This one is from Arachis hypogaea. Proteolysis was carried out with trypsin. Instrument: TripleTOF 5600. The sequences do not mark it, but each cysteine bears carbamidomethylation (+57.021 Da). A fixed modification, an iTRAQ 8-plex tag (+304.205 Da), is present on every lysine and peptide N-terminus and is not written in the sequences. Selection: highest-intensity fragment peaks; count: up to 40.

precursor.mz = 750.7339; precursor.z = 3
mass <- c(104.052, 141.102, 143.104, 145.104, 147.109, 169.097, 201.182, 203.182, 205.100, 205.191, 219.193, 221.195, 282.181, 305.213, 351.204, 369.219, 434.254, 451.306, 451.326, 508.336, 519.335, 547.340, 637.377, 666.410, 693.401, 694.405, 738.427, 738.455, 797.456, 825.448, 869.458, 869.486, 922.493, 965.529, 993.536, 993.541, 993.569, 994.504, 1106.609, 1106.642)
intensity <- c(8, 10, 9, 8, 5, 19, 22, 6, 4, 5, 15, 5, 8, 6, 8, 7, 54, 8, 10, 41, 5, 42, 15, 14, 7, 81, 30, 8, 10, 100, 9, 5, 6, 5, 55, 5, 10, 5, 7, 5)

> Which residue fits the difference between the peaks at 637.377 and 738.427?
Gap: 101.050 | Match: threonine (T) | Residue mass: 101.048

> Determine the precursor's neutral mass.
The m/z less the proton mass (1.00728), all multiplied by 3, is 2249.180 Da.

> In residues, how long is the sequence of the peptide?
Peptide length = 15 residues.

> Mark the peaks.
451.326  y_1
508.336  y_2
637.377  y_3
738.427  y_4
869.458  y_5
434.254  b_1
547.340  b_2
694.405  b_3
825.448  b_4
922.493  b_5
993.536  b_6
1106.609  b_7
519.335  a_2
666.410  a_3
141.102  internal-PA-CO
169.097  internal-PA
282.181  internal-PAL
104.052  imm. M
305.213  whole tag

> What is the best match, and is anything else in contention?
EIFMPALSSTMTEGK - firm

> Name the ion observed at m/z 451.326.
What appears at m/z 451.326 is y_1, namely the last residue (K), charge 1+.

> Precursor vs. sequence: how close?
The calculated m/z is 750.7372, so the error is -4.4 ppm.

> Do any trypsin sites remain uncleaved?
No missed cleavages.

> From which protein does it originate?
Dihydrolipoamide acetyltransferase component of pyruvate dehydrogenase complex (DS421_19g671500, A0A6B9VDK1), residues 48 to 62; number of other genes with the same peptide: 4.